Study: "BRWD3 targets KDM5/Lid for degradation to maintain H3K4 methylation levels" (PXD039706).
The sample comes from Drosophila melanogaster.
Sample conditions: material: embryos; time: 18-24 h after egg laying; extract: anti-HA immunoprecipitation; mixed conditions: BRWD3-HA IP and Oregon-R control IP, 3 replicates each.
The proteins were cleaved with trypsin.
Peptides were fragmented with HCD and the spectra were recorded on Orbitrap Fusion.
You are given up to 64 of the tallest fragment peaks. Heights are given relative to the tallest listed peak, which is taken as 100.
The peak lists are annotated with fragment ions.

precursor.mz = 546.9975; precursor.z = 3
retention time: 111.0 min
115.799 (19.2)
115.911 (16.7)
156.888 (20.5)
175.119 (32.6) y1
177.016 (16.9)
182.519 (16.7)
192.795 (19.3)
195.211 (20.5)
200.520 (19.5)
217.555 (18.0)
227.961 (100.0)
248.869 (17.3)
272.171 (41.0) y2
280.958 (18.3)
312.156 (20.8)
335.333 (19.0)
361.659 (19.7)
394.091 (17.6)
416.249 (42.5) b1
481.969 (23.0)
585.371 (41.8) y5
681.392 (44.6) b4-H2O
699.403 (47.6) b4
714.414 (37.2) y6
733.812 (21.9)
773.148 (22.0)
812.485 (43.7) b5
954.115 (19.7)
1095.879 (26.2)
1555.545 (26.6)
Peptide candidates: {"(tmt)-WPVSLLESILPR": "confident"}
PTMs: a TMT 6/10/11-plex tag on the N-terminus
Chemical formula: C75[13C]4H128N17[15N]O19
Monoisotopic mass: 1637.9708 Da
Mass error: -0.1 ppm
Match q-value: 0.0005
Taxon: Drosophila melanogaster
Measured neutral mass: 1637.971 Da